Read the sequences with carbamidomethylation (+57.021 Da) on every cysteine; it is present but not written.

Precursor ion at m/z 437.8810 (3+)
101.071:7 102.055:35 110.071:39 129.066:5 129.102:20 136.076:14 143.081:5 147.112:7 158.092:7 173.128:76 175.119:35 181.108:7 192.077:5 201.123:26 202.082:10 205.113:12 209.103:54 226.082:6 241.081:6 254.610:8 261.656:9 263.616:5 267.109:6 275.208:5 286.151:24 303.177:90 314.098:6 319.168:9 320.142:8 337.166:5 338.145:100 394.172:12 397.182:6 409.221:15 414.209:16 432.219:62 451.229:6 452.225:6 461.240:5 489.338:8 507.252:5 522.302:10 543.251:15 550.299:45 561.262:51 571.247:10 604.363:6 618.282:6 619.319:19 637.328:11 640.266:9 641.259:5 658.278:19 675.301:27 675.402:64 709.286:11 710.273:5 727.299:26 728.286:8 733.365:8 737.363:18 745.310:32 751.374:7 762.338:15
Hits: {"AHEVLSNEEQR": 0.99}
Monoisotopic mass: 1310.6215 Da | Explained intensity: 71% | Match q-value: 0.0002 | Protein match: DnaJ domain-containing protein (BN1205_044750, V4ZD10) | Residues: 169-179 | Species: Toxoplasma gondii | Measured neutral mass: 1310.621 Da | Residues the ladder does not order: A1-H2, V4-L5
Fragment matches: 101.071 Q immonium; 102.055 E immonium; 110.071 H immonium; 158.092 y1-NH3; 173.128 int. LS-CO; 175.119 y1; 181.108 a2; 201.123 int. LS; 202.082 int. SN; 209.103 b2; 267.109 int. HE; 286.151 y2-NH3; 303.177 y2; 319.168 b6^2+; 338.145 b3; 414.209 y3-H2O; 432.219 y3; 522.302 a5; 543.251 y4-H2O; 550.299 b5; 561.262 y4; 619.319 b6-H2O; 637.328 b6; 658.278 y5-NH3; 675.301 y5; 733.365 b7-H2O; 745.310 y6-NH3; 751.374 b7; 762.338 y6

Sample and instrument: Origin (species): Toxoplasma gondii RH. Experimental condition: strain: RH Δku80 TATi; material: tachyzoites; treatment: biotin; dose: 150 µM; time: 24 h; medium: ED1 medium in human foreskin fibroblasts; extract: streptavidin pulldown. Proteins were cut into peptides with trypsin. Source instrument: Q Exactive.